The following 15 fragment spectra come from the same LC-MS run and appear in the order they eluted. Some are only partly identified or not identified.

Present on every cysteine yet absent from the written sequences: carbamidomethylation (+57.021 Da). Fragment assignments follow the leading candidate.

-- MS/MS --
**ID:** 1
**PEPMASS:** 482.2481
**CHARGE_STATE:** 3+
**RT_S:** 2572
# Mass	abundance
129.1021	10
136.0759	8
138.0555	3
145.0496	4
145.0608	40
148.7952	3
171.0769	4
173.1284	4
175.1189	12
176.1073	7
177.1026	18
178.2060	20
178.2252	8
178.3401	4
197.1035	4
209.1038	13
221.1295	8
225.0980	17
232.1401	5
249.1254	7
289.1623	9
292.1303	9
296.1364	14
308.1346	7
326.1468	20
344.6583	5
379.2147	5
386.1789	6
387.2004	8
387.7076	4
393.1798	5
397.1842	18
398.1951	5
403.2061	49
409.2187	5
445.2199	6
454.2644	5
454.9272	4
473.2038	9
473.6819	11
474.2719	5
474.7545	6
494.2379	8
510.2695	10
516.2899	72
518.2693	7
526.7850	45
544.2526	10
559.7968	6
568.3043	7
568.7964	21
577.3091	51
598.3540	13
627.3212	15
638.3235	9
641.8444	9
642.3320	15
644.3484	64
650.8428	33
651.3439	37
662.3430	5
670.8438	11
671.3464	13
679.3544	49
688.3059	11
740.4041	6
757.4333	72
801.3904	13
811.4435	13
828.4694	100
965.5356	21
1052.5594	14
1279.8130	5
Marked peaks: 175.1189: y1, 289.1623: y2, 403.2061: y3, 516.2899: y4, 644.3484: y5, 757.4333: y6, 828.4694: y7, 965.5356: y8, 1052.5594: y9, 526.7850: y9++, 577.3091: y10++, 650.8428: y11++, 679.3544: y12++, 145.0608: b2, 292.1303: b3, 393.1798: b4, 688.3059: b7, 344.6583: b7++, 801.3904: b8, 386.1789: y3-NH3, 627.3212: y5-NH3, 740.4041: y6-NH3, 811.4435: y7-NH3, 474.7545: y8-NH3++, 518.2693: y9-NH3++, 568.3043: y10-H2O++, 568.7964: y10-NH3++, 642.3320: y11-NH3++, 670.8438: y12-NH3++, 197.1035: SH-CO internal, 209.1038: HA internal, 221.1295: FT-CO internal, 225.0980: SH internal, 249.1254: FT internal, 296.1364: SHA internal, 308.1346: TSH-H2O internal, 326.1468: TSH internal, 397.1842: TSHA internal, 409.2187: SHAL internal, 651.3439: y11++ iso1, 671.3464: y12-NH3++ iso1
Suggested sequence: SGFTSHALQLNNR
Posterior probability: 75%
Also possible: none

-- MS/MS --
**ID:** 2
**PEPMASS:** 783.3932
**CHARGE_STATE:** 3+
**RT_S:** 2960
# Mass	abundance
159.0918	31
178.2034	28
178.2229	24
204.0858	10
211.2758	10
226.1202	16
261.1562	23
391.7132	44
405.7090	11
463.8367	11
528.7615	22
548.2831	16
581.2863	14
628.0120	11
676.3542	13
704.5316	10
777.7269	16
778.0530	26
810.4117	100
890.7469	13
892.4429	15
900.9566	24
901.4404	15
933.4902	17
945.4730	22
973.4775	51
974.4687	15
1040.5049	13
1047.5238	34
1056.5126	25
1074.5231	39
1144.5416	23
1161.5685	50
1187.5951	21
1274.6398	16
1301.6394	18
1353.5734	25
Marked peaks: 261.1562: y2, 548.2831: y4, 933.4902: y7, 1047.5238: y8, 1161.5685: y9, 581.2863: y9++, 1274.6398: y10, 810.4117: b8, 405.7090: b8++, 973.4775: b9, 1074.5231: b10, 1187.5951: b11, 1301.6394: b12, 900.9566: b16++, 1144.5416: y9-NH3, 1056.5126: b10-H2O, 528.7615: b10-H2O++, 892.4429: b16-NH3++, 777.7269: prec-NH3+++, 159.0918: imm(W)
Suggested sequence: LRT(-18.01)EGDGVYTLNNEKQWTNK
Posterior probability: 15%
Also possible: LRTEGD(-18.01)GVYTLNNEKQWTNK (confidence 15%); LRTE(-18.01)GDGVYTLNNEKQWTNK (confidence 5%)

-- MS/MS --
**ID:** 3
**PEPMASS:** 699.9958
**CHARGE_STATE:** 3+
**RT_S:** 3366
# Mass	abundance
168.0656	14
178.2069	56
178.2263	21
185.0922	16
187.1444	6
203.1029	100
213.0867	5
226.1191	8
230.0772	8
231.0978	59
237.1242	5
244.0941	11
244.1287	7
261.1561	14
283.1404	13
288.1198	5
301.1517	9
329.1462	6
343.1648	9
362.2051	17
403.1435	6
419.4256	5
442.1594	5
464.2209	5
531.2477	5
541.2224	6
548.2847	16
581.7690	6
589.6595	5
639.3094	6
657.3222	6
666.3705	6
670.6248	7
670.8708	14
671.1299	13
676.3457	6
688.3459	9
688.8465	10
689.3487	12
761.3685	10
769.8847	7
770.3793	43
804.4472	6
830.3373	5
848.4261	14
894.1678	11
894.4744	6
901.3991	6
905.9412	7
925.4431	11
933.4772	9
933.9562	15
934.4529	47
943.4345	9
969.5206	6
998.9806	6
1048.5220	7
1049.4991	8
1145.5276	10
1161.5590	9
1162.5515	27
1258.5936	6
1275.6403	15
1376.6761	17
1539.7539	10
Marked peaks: 261.1561: y2, 362.2051: y3, 548.2847: y4, 676.3457: y5, 804.4472: y6, 933.4772: y7, 1048.5220: y8, 1162.5515: y9, 581.7690: y9++, 1275.6403: y10, 1376.6761: y11, 688.8465: y11++, 1539.7539: y12, 770.3793: y12++, 848.4261: y14++, 905.9412: y15++, 934.4529: y16++, 998.9806: y17++, 231.0978: b2, 288.1198: b3, 403.1435: b4, 244.1287: y2-NH3, 531.2477: y4-NH3, 1145.5276: y9-NH3, 1258.5936: y10-NH3, 761.3685: y12-H2O++, 925.4431: y16-H2O++, 213.0867: b2-H2O, 442.1594: b5-H2O, 541.2224: b6-H2O, 203.1029: a2, 1049.4991: prec++, 230.0772: NN(+0.98) internal, 329.1462: GDGV internal, 343.1648: LNN(+0.98) internal, 689.3487: y11++ iso1
Suggested sequence: TEGDGVYTLNN(+0.98)EKQWTNK
Posterior probability: 90%
Also possible: TEGDGVYTLN(+0.98)NEKQWTNK (confidence 10%)
Error: +0.2 ppm; Bonds covered: 15 of 17

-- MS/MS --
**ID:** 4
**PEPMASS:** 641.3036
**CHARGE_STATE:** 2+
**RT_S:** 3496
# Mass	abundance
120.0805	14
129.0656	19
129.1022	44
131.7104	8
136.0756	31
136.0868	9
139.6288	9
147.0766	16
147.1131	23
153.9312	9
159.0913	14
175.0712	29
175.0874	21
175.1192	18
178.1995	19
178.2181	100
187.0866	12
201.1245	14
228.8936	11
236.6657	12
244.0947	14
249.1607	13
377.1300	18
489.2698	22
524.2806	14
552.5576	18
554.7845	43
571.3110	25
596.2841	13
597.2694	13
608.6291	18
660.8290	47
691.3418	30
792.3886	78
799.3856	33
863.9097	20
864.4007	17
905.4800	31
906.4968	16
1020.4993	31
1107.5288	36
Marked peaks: 147.1131: y1, 489.2698: y4, 691.3418: y5, 792.3886: y6, 905.4800: y7, 1020.4993: y8, 1107.5288: y9, 175.0712: b2, 377.1300: b4, 129.1022: y1-H2O, 244.0947: b3-H2O, 147.0766: a2, 159.0913: imm(W)
Suggested sequence: SSSDLTW(+15.99)DNLK
Posterior probability: 90%
Also possible: none
Error: +3.3 ppm; Bonds covered: 7 of 10

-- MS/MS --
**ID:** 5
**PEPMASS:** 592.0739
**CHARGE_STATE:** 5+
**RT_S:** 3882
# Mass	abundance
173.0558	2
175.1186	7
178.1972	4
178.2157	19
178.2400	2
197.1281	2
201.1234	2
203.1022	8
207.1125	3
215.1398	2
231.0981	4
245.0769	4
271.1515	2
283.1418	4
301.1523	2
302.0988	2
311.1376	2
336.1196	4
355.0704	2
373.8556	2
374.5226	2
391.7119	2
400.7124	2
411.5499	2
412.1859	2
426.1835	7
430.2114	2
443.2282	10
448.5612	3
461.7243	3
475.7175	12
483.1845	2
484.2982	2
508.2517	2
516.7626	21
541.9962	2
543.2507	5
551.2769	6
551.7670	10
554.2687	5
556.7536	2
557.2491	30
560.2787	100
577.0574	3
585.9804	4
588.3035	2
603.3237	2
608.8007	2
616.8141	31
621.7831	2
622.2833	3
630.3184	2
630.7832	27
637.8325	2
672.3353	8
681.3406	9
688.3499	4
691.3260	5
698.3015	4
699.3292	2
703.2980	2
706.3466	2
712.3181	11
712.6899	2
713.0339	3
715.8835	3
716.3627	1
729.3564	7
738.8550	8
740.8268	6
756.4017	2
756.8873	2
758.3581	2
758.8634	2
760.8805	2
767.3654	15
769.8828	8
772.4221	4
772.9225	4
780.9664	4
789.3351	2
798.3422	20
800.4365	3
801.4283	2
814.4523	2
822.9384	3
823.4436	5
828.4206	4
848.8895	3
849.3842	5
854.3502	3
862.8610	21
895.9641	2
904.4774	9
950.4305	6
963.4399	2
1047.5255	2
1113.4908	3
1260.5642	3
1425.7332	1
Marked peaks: 175.1186: y1, 443.2282: y7++, 516.7626: y8++, 560.2787: y9++, 373.8556: y9+++, 616.8141: y10++, 411.5499: y10+++, 681.3406: y11++, 738.8550: y12++, 767.3654: y13++, 271.1515: b2, 554.2687: b5, 691.3260: b6, 426.1835: b7++, 950.4305: b8, 475.7175: b8++, 1113.4908: b9, 557.2491: b9++, 1260.5642: b10, 630.7832: b10++, 712.3181: b11++, 740.8268: b12++, 798.3422: b13++, 862.8610: b14++, 484.2982: y4-NH3, 508.2517: y8-NH3++, 551.2769: y9-H2O++, 551.7670: y9-NH3++, 672.3353: y11-H2O++, 758.3581: y13-H2O++, 621.7831: b10-H2O++, 789.3351: b13-H2O++, 854.3502: b14-NH3++, 173.0558: GD internal, 201.1234: IS internal, 245.0769: DE internal, 302.0988: GDE internal, 311.1376: YF internal, 336.1196: YGD internal, 483.1845: FYGD internal, 622.2833: b10-H2O++ iso1, 758.8634: y13-H2O++ iso1
Suggested sequence: NRPAN(+0.98)HCVYFYGDEISFSCHGIRR
Posterior probability: 65%
Also possible: N(+0.98)RPANHCVYFYGDEISFSCHGIRR (confidence 35%)

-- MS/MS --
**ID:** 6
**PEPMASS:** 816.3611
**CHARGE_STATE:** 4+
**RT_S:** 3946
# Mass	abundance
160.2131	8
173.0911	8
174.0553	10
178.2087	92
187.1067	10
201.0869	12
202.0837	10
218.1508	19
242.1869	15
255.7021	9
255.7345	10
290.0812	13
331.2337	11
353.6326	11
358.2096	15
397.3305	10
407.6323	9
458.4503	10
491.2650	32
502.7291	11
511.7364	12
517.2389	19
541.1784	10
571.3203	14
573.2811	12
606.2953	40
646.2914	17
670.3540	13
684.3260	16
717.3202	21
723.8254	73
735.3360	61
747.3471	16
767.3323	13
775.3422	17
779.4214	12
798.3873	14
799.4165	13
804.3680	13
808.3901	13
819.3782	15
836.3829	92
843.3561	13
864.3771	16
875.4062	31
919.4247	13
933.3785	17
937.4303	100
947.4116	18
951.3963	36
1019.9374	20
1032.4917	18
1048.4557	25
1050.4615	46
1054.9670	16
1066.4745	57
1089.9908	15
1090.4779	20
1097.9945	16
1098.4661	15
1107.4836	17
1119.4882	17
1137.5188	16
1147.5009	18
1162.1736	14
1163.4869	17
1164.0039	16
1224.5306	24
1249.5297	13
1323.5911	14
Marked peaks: 218.1508: y2, 331.2337: y3, 491.2650: y4, 606.2953: y5, 735.3360: y6, 836.3829: y7, 937.4303: y8, 1066.4745: y9, 1137.5188: y10, 1224.5306: y11, 242.1869: b2, 517.2389: b4, 646.2914: b5, 951.3963: b7, 1050.4615: b8, 875.4062: b15++, 1019.9374: b17++, 1163.4869: b20++, 843.3561: b22+++, 717.3202: y6-H2O, 919.4247: y8-H2O, 1048.4557: y9-H2O, 1119.4882: y10-H2O, 1097.9945: y20-H2O++, 1098.4661: y20-NH3++, 1147.5009: y21-H2O++, 933.3785: b7-H2O, 1054.9670: b18-NH3++, 1089.9908: b19-H2O++, 1090.4779: b19-NH3++, 173.0911: AE-CO internal, 187.1067: SV internal, 201.0869: AE internal, 202.0837: NS internal, 290.0812: EC internal
Suggested sequence: LKCDEW(+31.99)SVNSAGKIECESAETTEDCIAK
Posterior probability: 85%
Also possible: none
Error: +1.3 ppm; Bonds covered: 16 of 27

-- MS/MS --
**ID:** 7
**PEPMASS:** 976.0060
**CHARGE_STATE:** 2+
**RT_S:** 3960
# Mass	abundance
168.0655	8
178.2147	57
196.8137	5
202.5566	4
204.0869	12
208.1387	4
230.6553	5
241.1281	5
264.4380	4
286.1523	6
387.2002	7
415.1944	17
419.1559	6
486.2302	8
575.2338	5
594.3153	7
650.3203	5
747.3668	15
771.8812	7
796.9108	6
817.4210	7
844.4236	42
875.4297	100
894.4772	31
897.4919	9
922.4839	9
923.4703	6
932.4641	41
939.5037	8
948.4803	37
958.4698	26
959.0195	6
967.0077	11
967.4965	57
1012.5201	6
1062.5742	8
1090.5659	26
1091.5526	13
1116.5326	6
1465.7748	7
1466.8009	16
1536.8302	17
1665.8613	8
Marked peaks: 650.3203: y7, 747.3668: y8, 844.4236: y9, 1012.5201: y11, 1465.7748: y15, 1536.8302: y16, 1665.8613: y17, 286.1523: b2, 415.1944: b3, 486.2302: b4, 939.5037: b8, 922.4839: b8-NH3, 1090.5659: b10-NH3, 594.3153: b11-NH3++, 387.2002: a3, 967.0077: prec-H2O++, 967.4965: prec-NH3++
Suggested sequence: REEAPSLRPAPPPISGGGY
Posterior probability: 90%
Also possible: none
Error: +0.8 ppm; Bonds covered: 7 of 18; Peptide ends: one end was not made by the enzyme

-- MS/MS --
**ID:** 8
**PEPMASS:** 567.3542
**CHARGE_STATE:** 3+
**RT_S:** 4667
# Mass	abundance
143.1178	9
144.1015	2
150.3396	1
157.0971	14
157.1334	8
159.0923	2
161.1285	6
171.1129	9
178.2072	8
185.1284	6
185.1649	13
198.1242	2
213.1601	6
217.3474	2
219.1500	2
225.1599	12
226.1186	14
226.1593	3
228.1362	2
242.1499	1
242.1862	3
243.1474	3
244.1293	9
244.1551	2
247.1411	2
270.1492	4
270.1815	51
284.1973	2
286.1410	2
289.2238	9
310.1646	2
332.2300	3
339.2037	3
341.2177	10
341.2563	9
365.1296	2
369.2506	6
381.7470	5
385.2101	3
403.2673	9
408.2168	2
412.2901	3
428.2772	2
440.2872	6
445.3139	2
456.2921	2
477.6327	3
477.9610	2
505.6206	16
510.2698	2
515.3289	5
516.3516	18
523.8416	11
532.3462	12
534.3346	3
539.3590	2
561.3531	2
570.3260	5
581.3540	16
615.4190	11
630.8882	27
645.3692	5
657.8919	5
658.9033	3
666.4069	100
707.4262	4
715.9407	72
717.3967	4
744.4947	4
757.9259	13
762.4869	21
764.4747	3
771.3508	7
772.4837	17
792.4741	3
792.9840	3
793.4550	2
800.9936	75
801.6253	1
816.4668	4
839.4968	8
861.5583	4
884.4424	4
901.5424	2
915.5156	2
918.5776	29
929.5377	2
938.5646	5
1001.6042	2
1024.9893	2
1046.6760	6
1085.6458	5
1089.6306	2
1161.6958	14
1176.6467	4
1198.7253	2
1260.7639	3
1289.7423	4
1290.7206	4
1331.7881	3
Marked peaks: 161.1285: y1, 289.2238: y2, 403.2673: y3, 516.3516: y4, 615.4190: y5, 762.4869: y6, 381.7470: y6++, 861.5583: y7, 918.5776: y8, 1046.6760: y9, 523.8416: y9++, 1161.6958: y10, 581.3540: y10++, 1260.7639: y11, 630.8882: y11++, 666.4069: y12++, 715.9407: y13++, 477.6327: y13+++, 772.4837: y14++, 800.9936: y15++, 534.3346: y15+++, 157.0971: b2, 270.1815: b3, 369.2506: b4, 440.2872: b5, 539.3590: b6, 839.4968: b9, 938.5646: b10, 1085.6458: b11, 143.1178: y1-H2O, 144.1015: y1-NH3, 901.5424: y8-NH3, 515.3289: y9-NH3++, 657.8919: y12-NH3++, 707.4262: y13-NH3++, 792.4741: y15-NH3++, 764.4747: b8-H2O, 242.1862: a3, 341.2563: a4, 412.2901: a5, 561.3531: prec-H2O+++, 171.1129: GL internal, 185.1649: LV-CO internal, 213.1601: LV internal, 228.1362: LN internal, 243.1474: NK internal, 244.1293: DK internal, 284.1973: LVA internal, 286.1410: AVD internal, 341.2177: GLVA internal, 385.2101: VAVD internal
Suggested sequence: VGLVAVDKGVFVLNKK(+14.02)
Posterior probability: 90%
Also possible: none
Error: +0.7 ppm; Bonds covered: 15 of 15

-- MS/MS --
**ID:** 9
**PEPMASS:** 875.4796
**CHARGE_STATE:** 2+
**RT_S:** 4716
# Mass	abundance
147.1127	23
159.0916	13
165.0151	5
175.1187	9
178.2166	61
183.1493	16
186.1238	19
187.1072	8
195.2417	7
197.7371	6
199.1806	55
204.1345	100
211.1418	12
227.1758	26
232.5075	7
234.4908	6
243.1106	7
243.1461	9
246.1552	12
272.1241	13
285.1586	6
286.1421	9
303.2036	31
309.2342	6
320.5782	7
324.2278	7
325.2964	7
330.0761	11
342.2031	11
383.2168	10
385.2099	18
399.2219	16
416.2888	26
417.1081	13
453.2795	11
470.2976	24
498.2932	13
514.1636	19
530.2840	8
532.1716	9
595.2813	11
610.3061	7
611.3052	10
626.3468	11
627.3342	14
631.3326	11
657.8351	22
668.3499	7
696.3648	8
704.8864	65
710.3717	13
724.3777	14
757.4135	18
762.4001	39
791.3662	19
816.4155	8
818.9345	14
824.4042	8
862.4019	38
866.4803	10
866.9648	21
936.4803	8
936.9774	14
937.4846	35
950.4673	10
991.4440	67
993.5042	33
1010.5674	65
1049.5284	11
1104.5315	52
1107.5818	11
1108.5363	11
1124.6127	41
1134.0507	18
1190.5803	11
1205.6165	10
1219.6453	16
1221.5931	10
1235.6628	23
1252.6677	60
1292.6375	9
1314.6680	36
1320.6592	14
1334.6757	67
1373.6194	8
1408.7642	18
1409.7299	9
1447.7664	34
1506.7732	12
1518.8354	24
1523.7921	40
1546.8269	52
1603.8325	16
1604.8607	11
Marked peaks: 147.1127: y1, 204.1345: y2, 303.2036: y3, 416.2888: y4, 757.4135: y7, 1010.5674: y9, 1124.6127: y10, 1252.6677: y11, 1408.7642: y13, 704.8864: y13++, 1523.7921: y14, 762.4001: y14++, 818.9345: y15++, 227.1758: b2, 342.2031: b3, 399.2219: b4, 498.2932: b5, 626.3468: b6, 1219.6453: b11, 1334.6757: b12, 1447.7664: b13, 724.3777: b13++, 1546.8269: b14, 1603.8325: b15, 186.1238: y2-H2O, 187.1072: y2-NH3, 1107.5818: y10-NH3, 696.3648: y13-NH3++, 1506.7732: y14-NH3, 199.1806: a2, 470.2976: a5, 1518.8354: a14, 866.4803: prec-H2O++, 866.9648: prec-NH3++, 243.1106: QN internal, 272.1241: DGV internal, 285.1586: GVQ internal, 286.1421: LDG internal, 385.2099: LDGV internal, 595.2813: PRPED internal, 611.3052: PEDLVG internal
Suggested sequence: LLDGVQNPRPEDLVGK
Posterior probability: 99%
Also possible: none
Error: +1.5 ppm; Bonds covered: 13 of 15; Peptide ends: one end was not made by the enzyme

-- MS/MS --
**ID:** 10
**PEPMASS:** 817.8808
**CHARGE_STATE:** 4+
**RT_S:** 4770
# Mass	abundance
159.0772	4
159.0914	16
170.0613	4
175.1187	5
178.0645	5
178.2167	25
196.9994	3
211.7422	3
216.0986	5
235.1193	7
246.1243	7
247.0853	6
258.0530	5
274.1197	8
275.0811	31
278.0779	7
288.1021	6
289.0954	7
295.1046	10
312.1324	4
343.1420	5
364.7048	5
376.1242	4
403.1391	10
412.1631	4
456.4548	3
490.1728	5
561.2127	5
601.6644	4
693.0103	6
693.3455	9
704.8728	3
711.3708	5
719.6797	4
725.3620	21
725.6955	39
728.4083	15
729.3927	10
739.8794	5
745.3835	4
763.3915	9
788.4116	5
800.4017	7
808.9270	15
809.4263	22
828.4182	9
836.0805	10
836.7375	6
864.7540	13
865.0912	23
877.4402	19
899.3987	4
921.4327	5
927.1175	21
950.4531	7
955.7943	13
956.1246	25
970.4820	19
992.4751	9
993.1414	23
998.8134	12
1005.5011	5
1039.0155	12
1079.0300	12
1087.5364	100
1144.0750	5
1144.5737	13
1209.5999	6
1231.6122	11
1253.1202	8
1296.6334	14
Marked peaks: 175.1187: y1, 728.4083: y7, 364.7048: y7++, 1005.5011: y9, 1231.6122: y11, 877.4402: y15++, 970.4820: y16++, 1039.0155: y17++, 693.0103: y17+++, 1087.5364: y18++, 725.3620: y18+++, 1144.0750: y19++, 1209.5999: y20++, 1253.1202: y21++, 1296.6334: y22++, 864.7540: y22+++, 955.7943: y24+++, 275.0811: b2, 403.1391: b3, 490.1728: b4, 711.3708: y7-NH3, 800.4017: y14-NH3++, 1079.0300: y18-NH3++, 258.0530: b2-NH3, 247.0853: a2, 216.0986: QS internal, 235.1193: PH internal, 246.1243: SW-CO internal, 274.1197: SW internal, 289.0954: CQ internal, 159.0914: imm(W), 693.3455: y17+++ iso1, 725.6955: y18+++ iso1, 865.0912: y22+++ iso1, 956.1246: y24+++ iso1, 1144.5737: y19++ iso1
Suggested sequence: NCQSWSSMIPHWHQRTPENYPNAGLTR via the M+1 peak
Posterior probability: 99%
Also possible: none
Bonds covered: 15 of 26

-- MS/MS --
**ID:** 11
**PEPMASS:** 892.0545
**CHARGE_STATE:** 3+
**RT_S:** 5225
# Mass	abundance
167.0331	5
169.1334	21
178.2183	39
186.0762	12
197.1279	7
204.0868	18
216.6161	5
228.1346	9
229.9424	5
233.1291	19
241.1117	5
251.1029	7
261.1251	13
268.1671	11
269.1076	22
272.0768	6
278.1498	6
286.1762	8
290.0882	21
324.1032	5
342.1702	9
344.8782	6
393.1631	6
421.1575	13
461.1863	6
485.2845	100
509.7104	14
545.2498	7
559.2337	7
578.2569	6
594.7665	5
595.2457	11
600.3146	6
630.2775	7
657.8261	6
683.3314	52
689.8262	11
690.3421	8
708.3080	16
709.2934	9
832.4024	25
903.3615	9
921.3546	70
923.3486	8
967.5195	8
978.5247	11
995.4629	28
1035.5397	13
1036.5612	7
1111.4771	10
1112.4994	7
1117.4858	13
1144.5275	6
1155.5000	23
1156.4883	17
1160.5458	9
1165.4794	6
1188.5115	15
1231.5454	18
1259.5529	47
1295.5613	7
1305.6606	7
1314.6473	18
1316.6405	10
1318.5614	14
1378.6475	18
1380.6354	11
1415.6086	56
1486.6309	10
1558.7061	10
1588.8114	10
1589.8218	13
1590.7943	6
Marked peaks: 485.2845: y4, 600.3146: y5, 832.4024: y7, 995.4629: y8, 1155.5000: y9, 578.2569: y9++, 1318.5614: y10, 1415.6086: y11, 708.3080: y11++, 1486.6309: y12, 921.3546: b7, 461.1863: b7++, 509.7104: b8++, 1117.4858: b9, 559.2337: b9++, 1188.5115: b10, 594.7665: b10++, 1259.5529: b11, 630.2775: b11++, 169.1334: PV-CO internal, 197.1279: PV internal, 233.1291: PY-CO internal, 261.1251: PY internal, 268.1671: PVA internal, 324.1032: YC internal, 421.1575: PYC internal
Suggested sequence: NYCRN(+0.98)PDPVAAPYCYTMDPNVR
Posterior probability: 55%
Also possible: N(+0.98)YCRNPDPVAAPYCYTMDPNVR (confidence 40%)

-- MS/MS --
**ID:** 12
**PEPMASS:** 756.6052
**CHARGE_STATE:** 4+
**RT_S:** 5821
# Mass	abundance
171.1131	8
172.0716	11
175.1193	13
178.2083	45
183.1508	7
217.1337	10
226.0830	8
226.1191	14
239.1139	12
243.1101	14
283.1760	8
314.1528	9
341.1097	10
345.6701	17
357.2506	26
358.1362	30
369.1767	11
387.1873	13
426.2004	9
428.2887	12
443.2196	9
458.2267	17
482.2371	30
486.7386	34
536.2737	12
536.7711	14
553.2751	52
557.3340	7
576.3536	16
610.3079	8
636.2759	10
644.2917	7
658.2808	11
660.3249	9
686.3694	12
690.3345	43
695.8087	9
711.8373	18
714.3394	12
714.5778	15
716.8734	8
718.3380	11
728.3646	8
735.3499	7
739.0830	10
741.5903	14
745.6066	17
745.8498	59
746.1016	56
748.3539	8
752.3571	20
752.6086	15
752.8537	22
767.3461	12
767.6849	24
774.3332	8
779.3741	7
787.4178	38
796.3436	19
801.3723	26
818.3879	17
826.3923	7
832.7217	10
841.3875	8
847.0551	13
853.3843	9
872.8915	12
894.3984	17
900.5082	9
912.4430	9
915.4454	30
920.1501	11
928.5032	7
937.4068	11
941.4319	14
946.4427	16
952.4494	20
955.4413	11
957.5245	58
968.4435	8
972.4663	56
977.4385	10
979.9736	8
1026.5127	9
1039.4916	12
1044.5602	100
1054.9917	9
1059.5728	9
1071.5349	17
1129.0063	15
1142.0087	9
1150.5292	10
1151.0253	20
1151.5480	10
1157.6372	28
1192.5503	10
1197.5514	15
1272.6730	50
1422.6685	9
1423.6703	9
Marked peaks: 175.1193: y1, 482.2371: y4, 553.2751: y5, 690.3345: y6, 345.6701: y6++, 818.3879: y7, 915.4454: y8, 458.2267: y8++, 972.4663: y9, 486.7386: y9++, 1071.5349: y10, 536.2737: y10++, 660.3249: y12++, 716.8734: y13++, 1150.5292: y21++, 767.3461: y21+++, 171.1131: b2, 387.1873: b4, 658.2808: b13++, 796.3436: b15++, 1054.9917: b20++, 801.3723: y7-NH3, 955.4413: y9-NH3, 1142.0087: y21-NH3++, 1192.5503: y22-NH3++, 369.1767: b4-H2O, 894.3984: b17-H2O++, 752.3571: prec-NH3++++, 536.7711: y10++ iso1, 752.6086: prec-NH3++++ iso1, 752.8537: prec-NH3++++ iso2, 767.6849: y21+++ iso1, 1151.0253: y21++ iso1
Suggested sequence: AVDTVHTPEAAANFELTFVGPQHAGSYR with a calcium ion in place of two protons (+37.947 Da) (unlocalised)
Posterior probability: 90%
Also possible: none

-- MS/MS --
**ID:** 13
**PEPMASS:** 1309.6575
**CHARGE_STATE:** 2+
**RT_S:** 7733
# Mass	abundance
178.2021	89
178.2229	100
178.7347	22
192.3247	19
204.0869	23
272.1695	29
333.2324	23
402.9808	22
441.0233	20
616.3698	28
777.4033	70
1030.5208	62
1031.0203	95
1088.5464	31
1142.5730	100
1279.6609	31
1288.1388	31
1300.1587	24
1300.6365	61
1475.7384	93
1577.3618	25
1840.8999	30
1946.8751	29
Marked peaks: 777.4033: y6, 1475.7384: y12, 1030.5208: y17++, 1142.5730: b10, 1840.8999: b16, 1300.1587: prec-H2O++, 1300.6365: prec-NH3++, 1031.0203: y17++ iso1
Suggested sequence: TILDDLRAEDHFSVIDFNQNVR via the M+1 peak
Posterior probability: 60%
Also possible: none

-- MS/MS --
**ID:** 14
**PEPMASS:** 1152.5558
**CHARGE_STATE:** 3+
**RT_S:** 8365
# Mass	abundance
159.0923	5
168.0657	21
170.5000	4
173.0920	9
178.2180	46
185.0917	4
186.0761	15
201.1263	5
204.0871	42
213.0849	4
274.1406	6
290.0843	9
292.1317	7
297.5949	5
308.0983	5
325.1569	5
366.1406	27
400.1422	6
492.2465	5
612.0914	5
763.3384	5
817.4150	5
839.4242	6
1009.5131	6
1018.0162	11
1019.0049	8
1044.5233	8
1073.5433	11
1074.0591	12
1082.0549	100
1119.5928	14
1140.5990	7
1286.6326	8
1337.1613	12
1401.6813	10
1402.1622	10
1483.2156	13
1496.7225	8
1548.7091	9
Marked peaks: 1119.5928: y9, 1082.0549: y19++, 1286.6326: y22++, 1337.1613: y23++, 173.0920: b2, 274.1406: b3, 1073.5433: y19-NH3++
Suggested sequence: TATSEYQTFFDPRTFGLGEADCGLRPLFEK via the M+2 peak
Posterior probability: 50%
Also possible: TATSEYQ(+0.98)TFFDPRTFGLGEADCGLRPLFEK via the M+1 peak (confidence 10%)

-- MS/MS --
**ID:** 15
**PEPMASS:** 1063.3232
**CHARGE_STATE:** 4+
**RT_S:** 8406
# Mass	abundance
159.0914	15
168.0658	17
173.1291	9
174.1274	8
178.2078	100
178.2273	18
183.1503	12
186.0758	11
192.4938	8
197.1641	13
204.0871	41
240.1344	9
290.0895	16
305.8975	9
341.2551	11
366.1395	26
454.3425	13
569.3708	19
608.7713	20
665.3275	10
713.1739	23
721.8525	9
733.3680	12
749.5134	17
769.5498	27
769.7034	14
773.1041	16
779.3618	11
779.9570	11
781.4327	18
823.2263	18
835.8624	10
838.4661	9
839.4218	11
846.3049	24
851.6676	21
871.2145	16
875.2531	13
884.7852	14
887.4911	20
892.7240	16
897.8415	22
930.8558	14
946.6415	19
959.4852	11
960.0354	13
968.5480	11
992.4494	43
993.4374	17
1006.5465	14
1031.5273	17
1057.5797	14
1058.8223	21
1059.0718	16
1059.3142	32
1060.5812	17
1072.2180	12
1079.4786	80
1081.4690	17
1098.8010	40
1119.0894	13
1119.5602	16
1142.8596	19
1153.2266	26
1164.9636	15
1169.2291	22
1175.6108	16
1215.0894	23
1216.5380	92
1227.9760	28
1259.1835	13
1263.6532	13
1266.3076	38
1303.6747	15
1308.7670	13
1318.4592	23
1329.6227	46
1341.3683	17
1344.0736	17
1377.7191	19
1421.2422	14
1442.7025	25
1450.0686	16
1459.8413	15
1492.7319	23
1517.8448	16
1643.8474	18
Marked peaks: 733.3680: y6, 992.4494: y9, 1079.4786: y10, 1216.5380: y11, 608.7713: y11++, 1329.6227: y12, 1442.7025: y13, 721.8525: y13++, 1175.6108: y32+++, 1303.6747: y36+++, 1341.3683: y37+++, 341.2551: b3, 454.3425: b4, 569.3708: b5, 781.4327: b14++, 887.4911: b16++, 1058.8223: prec-NH3++++, 1059.0718: prec-NH3++++ iso1, 1059.3142: prec-NH3++++ iso2
Suggested sequence: KVLLDGVQNPRPEDLVGKSLYVSVTVILHSGSDMVQAER via the M+1 peak
Posterior probability: 85%
Also possible: none
Bonds covered: 13 of 38

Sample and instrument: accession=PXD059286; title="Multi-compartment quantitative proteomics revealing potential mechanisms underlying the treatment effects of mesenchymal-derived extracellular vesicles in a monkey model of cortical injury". Sample: Macaca mulatta. Sample details: material: depleted plasma; health: cortical injury of primary motor cortex; time: 14 days after injury (before second infusion). Proteins were proteolysed with trypsin. Mass spectrometer Orbitrap Fusion Lumos, fragmentation HCD.